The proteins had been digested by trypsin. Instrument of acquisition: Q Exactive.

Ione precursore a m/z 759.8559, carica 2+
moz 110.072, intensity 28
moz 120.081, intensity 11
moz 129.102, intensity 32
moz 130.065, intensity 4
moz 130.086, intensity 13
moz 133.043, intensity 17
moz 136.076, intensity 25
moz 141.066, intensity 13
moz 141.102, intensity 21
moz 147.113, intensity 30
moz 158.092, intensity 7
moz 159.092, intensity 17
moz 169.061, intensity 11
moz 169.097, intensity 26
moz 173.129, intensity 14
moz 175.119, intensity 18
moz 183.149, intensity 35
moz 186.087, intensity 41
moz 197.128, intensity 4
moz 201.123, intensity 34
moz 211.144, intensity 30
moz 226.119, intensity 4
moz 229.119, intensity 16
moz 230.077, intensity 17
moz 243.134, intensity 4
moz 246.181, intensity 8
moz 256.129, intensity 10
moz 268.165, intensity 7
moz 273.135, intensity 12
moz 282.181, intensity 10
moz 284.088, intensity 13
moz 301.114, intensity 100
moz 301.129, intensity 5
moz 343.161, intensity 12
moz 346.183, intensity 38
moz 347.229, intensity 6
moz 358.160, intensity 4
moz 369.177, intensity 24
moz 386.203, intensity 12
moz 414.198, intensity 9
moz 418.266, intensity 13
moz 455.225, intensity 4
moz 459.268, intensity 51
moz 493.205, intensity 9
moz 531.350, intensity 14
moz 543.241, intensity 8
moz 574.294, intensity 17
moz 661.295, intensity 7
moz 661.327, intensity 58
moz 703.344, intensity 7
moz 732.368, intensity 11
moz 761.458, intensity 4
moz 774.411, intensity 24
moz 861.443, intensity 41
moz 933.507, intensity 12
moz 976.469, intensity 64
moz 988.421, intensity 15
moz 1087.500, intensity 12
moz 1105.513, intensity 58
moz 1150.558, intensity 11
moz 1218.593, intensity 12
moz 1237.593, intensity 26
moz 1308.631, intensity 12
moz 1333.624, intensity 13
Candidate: ANDLEDSISDIGNR - high
PTMs: none
Elemental formula: C60H99N19O27
Share of listed intensity explained: 57%
Bond coverage: 11 of 13
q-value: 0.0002
Stretches of unproven order: A1-N2, G12-N13
Peak labels:
301.11 b3
976.47 y9
661.33 y6
1105.51 y10
459.27 y4
861.44 y8
186.09 b2
346.18 y3
201.12 int(SI)
774.41 y7
175.12 y1
230.08 int(ND)
574.29 y5
229.12 int(DL)
173.13 int(SI-CO)
284.09 b3-NH3
1333.62 y12
343.16 int(NDL)
386.20 a4
1218.59 y11
1087.50 y10-H2O
169.06 b2-NH3
414.20 b4
543.24 b5
158.09 a2
358.16 int(DLE)
243.13 int(LE)